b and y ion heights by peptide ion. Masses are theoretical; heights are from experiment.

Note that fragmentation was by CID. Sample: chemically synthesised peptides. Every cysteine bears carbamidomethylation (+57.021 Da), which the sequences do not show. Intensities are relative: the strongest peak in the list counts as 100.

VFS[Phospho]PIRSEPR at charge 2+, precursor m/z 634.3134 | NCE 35
m/z 272.172 intensiteit 100 [y2]
m/z 322.677 intensiteit 2 [y5++]
m/z 379.219 intensiteit 2 [y6++]
m/z 401.214 intensiteit 3 [y3]
m/z 414.142 intensiteit 2 [b3]
m/z 427.746 intensiteit 49 [y7++]
m/z 434.210 intensiteit 1 [b7++]
m/z 488.246 intensiteit 15 [y4]
m/z 511.195 intensiteit 22 [b4]
m/z 547.258 intensiteit 3 [b9++]
m/z 584.779 intensiteit 6 [y9++]
m/z 644.347 intensiteit 5 [y5]
m/z 780.380 intensiteit 9 [b6]
m/z 854.484 intensiteit 2 [y7]
m/z 867.412 intensiteit 2 [b7]
m/z 996.455 intensiteit 42 [b8]
m/z 1021.483 intensiteit 2 [y8]
m/z 1093.508 intensiteit 2 [b9]

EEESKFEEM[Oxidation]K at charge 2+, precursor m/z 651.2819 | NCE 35
m/z 259.092 intensiteit 11 [b2]
m/z 294.148 intensiteit 58 [y2]
m/z 388.135 intensiteit 9 [b3]
m/z 414.202 intensiteit 4 [y6++]
m/z 423.191 intensiteit 22 [y3]
m/z 440.190 intensiteit 1 [b7++]
m/z 457.718 intensiteit 44 [y7++]
m/z 475.167 intensiteit 6 [b4]
m/z 504.711 intensiteit 4 [b8++]
m/z 522.239 intensiteit 51 [y8++]
m/z 552.233 intensiteit 33 [y4]
m/z 578.229 intensiteit 26 [b9++]
m/z 586.761 intensiteit 50 [y9++]
m/z 603.262 intensiteit 13 [b5]
m/z 699.302 intensiteit 100 [y5]
m/z 750.330 intensiteit 17 [b6]
m/z 827.397 intensiteit 28 [y6]
m/z 879.373 intensiteit 34 [b7]
m/z 914.429 intensiteit 66 [y7]
m/z 1008.416 intensiteit 64 [b8]
m/z 1043.471 intensiteit 31 [y8]
m/z 1155.451 intensiteit 22 [b9]
m/z 1172.514 intensiteit 2 [y9]

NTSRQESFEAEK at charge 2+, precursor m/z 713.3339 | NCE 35
m/z 216.098 intensiteit 4 [b2]
m/z 276.155 intensiteit 13 [y2]
m/z 303.130 intensiteit 1 [b3]
m/z 347.193 intensiteit 49 [y3]
m/z 355.671 intensiteit 3 [y6++]
m/z 402.186 intensiteit 3 [b7++]
m/z 420.193 intensiteit 2 [y7++]
m/z 459.231 intensiteit 26 [b4]
m/z 475.720 intensiteit 5 [b8++]
m/z 476.235 intensiteit 21 [y4]
m/z 484.222 intensiteit 4 [y8++]
m/z 540.241 intensiteit 18 [b9++]
m/z 562.273 intensiteit 7 [y9++]
m/z 575.760 intensiteit 20 [b10++]
m/z 587.290 intensiteit 18 [b5]
m/z 605.789 intensiteit 21 [y10++]
m/z 623.304 intensiteit 21 [y5]
m/z 640.281 intensiteit 12 [b11++]
m/z 656.312 intensiteit 27 [y11++]
m/z 716.332 intensiteit 7 [b6]
m/z 803.364 intensiteit 30 [b7]
m/z 839.378 intensiteit 13 [y7]
m/z 950.433 intensiteit 46 [b8]
m/z 967.437 intensiteit 29 [y8]
m/z 1079.475 intensiteit 100 [b9]
m/z 1123.538 intensiteit 5 [y9]
m/z 1150.512 intensiteit 60 [b10]
m/z 1210.570 intensiteit 7 [y10]
m/z 1279.555 intensiteit 86 [b11]

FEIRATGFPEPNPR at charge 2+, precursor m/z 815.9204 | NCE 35
m/z 272.172 intensiteit 3 [y2]
m/z 483.267 intensiteit 37 [y4]
m/z 546.303 intensiteit 3 [b4]
m/z 612.310 intensiteit 1 [y5]
m/z 617.341 intensiteit 1 [b5]
m/z 621.323 intensiteit 1 [y11++]
m/z 677.865 intensiteit 100 [y12++]
m/z 709.363 intensiteit 10 [y6]
m/z 742.386 intensiteit 1 [y13++]
m/z 775.410 intensiteit 4 [b7]
m/z 856.431 intensiteit 3 [y7]
m/z 913.453 intensiteit 5 [y8]
m/z 922.478 intensiteit 6 [b8]
m/z 1014.500 intensiteit 5 [y9]
m/z 1019.531 intensiteit 1 [b9]
m/z 1085.537 intensiteit 9 [y10]
m/z 1148.573 intensiteit 39 [b10]
m/z 1359.669 intensiteit 6 [b12]
m/z 1456.722 intensiteit 1 [b13]

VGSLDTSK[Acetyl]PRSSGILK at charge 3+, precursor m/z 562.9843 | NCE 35
m/z 244.129 intensiteit 9 [b3]
m/z 260.197 intensiteit 1 [y2]
m/z 357.213 intensiteit 6 [b4]
m/z 373.281 intensiteit 3 [y3]
m/z 429.264 intensiteit 20 [y8++]
m/z 430.302 intensiteit 2 [y4]
m/z 472.240 intensiteit 11 [b5]
m/z 514.317 intensiteit 16 [y9++]
m/z 542.293 intensiteit 2 [b10++]
m/z 557.833 intensiteit 20 [y10++]
m/z 573.288 intensiteit 1 [b6]
m/z 608.356 intensiteit 89 [y11++]
m/z 657.836 intensiteit 3 [b13++]
m/z 660.320 intensiteit 1 [b7]
m/z 665.870 intensiteit 97 [y12++]
m/z 714.378 intensiteit 2 [b14++]
m/z 722.412 intensiteit 29 [y13++]
m/z 765.928 intensiteit 100 [y14++]
m/z 770.920 intensiteit 4 [b15++]
m/z 794.439 intensiteit 47 [y15++]
m/z 830.425 intensiteit 1 [b8]

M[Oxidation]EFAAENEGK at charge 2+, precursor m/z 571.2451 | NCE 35
m/z 204.134 intensiteit 9 [y2]
m/z 277.085 intensiteit 34 [b2]
m/z 288.635 intensiteit 4 [y5++]
m/z 324.153 intensiteit 1 [y6++]
m/z 333.177 intensiteit 6 [y3]
m/z 424.154 intensiteit 60 [b3]
m/z 433.206 intensiteit 5 [y8++]
m/z 447.220 intensiteit 18 [y4]
m/z 495.191 intensiteit 27 [b4]
m/z 497.727 intensiteit 6 [y9++]
m/z 576.262 intensiteit 5 [y5]
m/z 647.299 intensiteit 68 [y6]
m/z 695.271 intensiteit 14 [b6]
m/z 718.337 intensiteit 92 [y7]
m/z 809.313 intensiteit 3 [b7]
m/z 865.405 intensiteit 100 [y8]
m/z 938.356 intensiteit 9 [b8]
m/z 994.448 intensiteit 8 [y9]
m/z 995.378 intensiteit 14 [b9]

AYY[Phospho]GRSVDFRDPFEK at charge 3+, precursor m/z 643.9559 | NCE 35
m/z 276.155 intensiteit 2 [y2]
m/z 469.740 intensiteit 54 [y7++]
m/z 520.277 intensiteit 45 [y4]
m/z 527.254 intensiteit 1 [y8++]
m/z 620.304 intensiteit 1 [y10++]
m/z 635.304 intensiteit 5 [y5]
m/z 705.796 intensiteit 100 [b11++]
m/z 726.865 intensiteit 1 [y12++]
m/z 827.856 intensiteit 4 [b13++]
m/z 848.380 intensiteit 6 [y13++]
m/z 892.377 intensiteit 16 [b14++]
m/z 992.387 intensiteit 39 [b8]

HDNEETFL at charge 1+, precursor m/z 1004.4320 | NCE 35
m/z 367.136 intensiteit 4 [b3]
m/z 496.179 intensiteit 12 [b4]
m/z 625.221 intensiteit 34 [b5]
m/z 726.269 intensiteit 40 [b6]
m/z 752.346 intensiteit 3 [y6]
m/z 873.337 intensiteit 100 [b7]

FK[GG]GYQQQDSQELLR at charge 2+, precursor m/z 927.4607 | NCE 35
m/z 288.203 intensiteit 4 [y2]
m/z 390.214 intensiteit 19 [b2]
m/z 401.287 intensiteit 11 [y3]
m/z 447.235 intensiteit 6 [b3]
m/z 530.330 intensiteit 13 [y4]
m/z 610.298 intensiteit 13 [b4]
m/z 658.388 intensiteit 9 [y5]
m/z 727.321 intensiteit 2 [b11++]
m/z 738.357 intensiteit 18 [b5]
m/z 745.420 intensiteit 53 [y6]
m/z 853.926 intensiteit 17 [y13++]
m/z 860.447 intensiteit 37 [y7]
m/z 866.416 intensiteit 16 [b6]
m/z 988.506 intensiteit 34 [y8]
m/z 994.474 intensiteit 12 [b7]
m/z 1109.501 intensiteit 23 [b8]
m/z 1116.564 intensiteit 43 [y9]
m/z 1196.533 intensiteit 5 [b9]
m/z 1244.623 intensiteit 32 [y10]
m/z 1324.592 intensiteit 7 [b10]
m/z 1407.686 intensiteit 14 [y11]
m/z 1453.634 intensiteit 8 [b11]
m/z 1464.708 intensiteit 100 [y12]
m/z 1566.718 intensiteit 6 [b12]
m/z 1679.802 intensiteit 15 [b13]

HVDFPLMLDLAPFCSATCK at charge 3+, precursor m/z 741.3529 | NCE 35
m/z 307.143 intensiteit 2 [y2]
m/z 408.191 intensiteit 6 [y3]
m/z 420.707 intensiteit 5 [b7++]
m/z 477.249 intensiteit 11 [b8++]
m/z 479.228 intensiteit 2 [y4]
m/z 485.710 intensiteit 30 [y8++]
m/z 499.230 intensiteit 2 [b4]
m/z 521.228 intensiteit 10 [y9++]
m/z 534.763 intensiteit 13 [b9++]
m/z 566.260 intensiteit 4 [y5]
m/z 577.770 intensiteit 4 [y10++]
m/z 591.305 intensiteit 38 [b10++]
m/z 596.283 intensiteit 2 [b5]
m/z 626.823 intensiteit 100 [b11++]
m/z 635.284 intensiteit 4 [y11++]
m/z 675.350 intensiteit 4 [b12++]
m/z 691.826 intensiteit 2 [y12++]
m/z 709.367 intensiteit 10 [b6]
m/z 726.291 intensiteit 11 [y6]
m/z 757.346 intensiteit 2 [y13++]
m/z 813.888 intensiteit 1 [y14++]
m/z 828.899 intensiteit 5 [b14++]
m/z 840.407 intensiteit 9 [b7]
m/z 862.414 intensiteit 1 [y15++]
m/z 872.415 intensiteit 3 [b15++]
m/z 873.359 intensiteit 4 [y7]
m/z 907.934 intensiteit 12 [b16++]
m/z 953.491 intensiteit 9 [b8]
m/z 958.458 intensiteit 6 [b17++]
m/z 970.412 intensiteit 98 [y8]
m/z 993.462 intensiteit 1 [y17++]
m/z 1038.473 intensiteit 5 [b18++]
m/z 1041.449 intensiteit 17 [y9]
m/z 1042.996 intensiteit 3 [y18++]
m/z 1068.518 intensiteit 20 [b9]
m/z 1154.533 intensiteit 2 [y10]
m/z 1181.602 intensiteit 5 [b10]
m/z 1252.639 intensiteit 13 [b11]
m/z 1269.560 intensiteit 1 [y11]